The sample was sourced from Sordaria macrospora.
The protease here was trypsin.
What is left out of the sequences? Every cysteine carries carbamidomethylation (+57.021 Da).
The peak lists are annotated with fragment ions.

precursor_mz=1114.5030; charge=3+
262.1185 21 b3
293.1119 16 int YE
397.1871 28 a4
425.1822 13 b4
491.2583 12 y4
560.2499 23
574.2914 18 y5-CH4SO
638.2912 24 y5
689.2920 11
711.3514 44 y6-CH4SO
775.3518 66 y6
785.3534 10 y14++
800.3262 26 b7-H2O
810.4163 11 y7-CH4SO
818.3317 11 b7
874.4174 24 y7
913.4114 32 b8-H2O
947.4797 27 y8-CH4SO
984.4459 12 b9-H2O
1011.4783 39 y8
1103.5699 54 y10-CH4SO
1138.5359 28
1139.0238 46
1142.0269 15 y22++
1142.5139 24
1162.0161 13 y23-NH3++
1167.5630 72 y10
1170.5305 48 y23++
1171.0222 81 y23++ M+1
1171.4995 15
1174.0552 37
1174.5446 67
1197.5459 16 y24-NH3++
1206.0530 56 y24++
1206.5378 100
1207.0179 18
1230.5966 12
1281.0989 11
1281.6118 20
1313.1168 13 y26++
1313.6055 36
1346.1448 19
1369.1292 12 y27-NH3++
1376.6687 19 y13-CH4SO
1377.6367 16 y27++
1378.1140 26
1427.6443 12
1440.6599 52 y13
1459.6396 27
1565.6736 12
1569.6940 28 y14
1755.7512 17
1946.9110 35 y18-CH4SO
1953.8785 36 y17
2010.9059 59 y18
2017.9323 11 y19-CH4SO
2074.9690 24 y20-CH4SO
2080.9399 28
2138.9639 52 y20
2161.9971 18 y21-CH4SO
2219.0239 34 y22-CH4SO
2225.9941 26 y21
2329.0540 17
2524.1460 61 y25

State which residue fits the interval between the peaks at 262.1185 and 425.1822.
Difference 163.0637, in line with tyrosine (Y) (residue mass 163.0633).

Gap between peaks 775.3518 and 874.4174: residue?
Gap: 99.0656 | Match: valine (V) | Residue mass: 99.0684

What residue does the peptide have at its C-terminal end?
Arginine, R.

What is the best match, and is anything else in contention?
GFGYYETIAGGSGAGPTWEGTDGVHVHM[Oxidation]TNTR
Probability: 99%